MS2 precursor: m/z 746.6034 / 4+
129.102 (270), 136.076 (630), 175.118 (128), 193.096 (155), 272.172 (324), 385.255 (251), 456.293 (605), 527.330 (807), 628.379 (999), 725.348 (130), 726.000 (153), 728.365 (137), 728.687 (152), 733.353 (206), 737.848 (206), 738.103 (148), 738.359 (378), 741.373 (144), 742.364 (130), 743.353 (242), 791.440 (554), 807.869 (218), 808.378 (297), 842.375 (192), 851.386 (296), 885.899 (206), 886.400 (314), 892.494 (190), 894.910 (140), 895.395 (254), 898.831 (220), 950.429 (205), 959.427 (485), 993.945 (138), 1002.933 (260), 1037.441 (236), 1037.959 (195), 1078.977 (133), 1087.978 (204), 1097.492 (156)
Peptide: KQQENIYSHLDEESSESSTYTAALPR, 99%
Elemental formula: C126H195N35O49; Calculated monoisotopic mass: 2982.3843 Da; Precursor error: +0.1 ppm; Share of listed intensity explained: 71%; Precursor neutral mass: 2982.384 Da
Matched peaks:
| m/z | ion |
|---|---|
| 175.118 | y_1 +R |
| 272.172 | y_2 +P |
| 385.255 | y_3 +L |
| 456.293 | y_4 +A |
| 527.330 | y_5 +A |
| 628.379 | y_6 +T |
| 791.440 | y_7 +Y |
| 892.494 | y_8 +T |
| 743.353 | b_12²⁺ |
| 807.869 | b_13²⁺ +E |
| 851.386 | b_14²⁺ +S |
| 894.910 | b_15²⁺ +S |
| 959.427 | b_16²⁺ +E |
| 1002.933 | b_17²⁺ +S |
| 842.375 | b_14-H2O²⁺ |
| 885.899 | b_15-H2O²⁺ |
| 886.400 | b_15-NH3²⁺ |
| 950.429 | b_16-H2O²⁺ |
| 993.945 | b_17-H2O²⁺ |
| 1037.441 | b_18-H2O²⁺ |
| 1037.959 | b_18-NH3²⁺ |
| 1087.978 | b_19-H2O²⁺ |
| 136.076 | immonium Y |

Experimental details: The sample: run type: standard. Fragmentation: HCD. Material: synthetic peptides.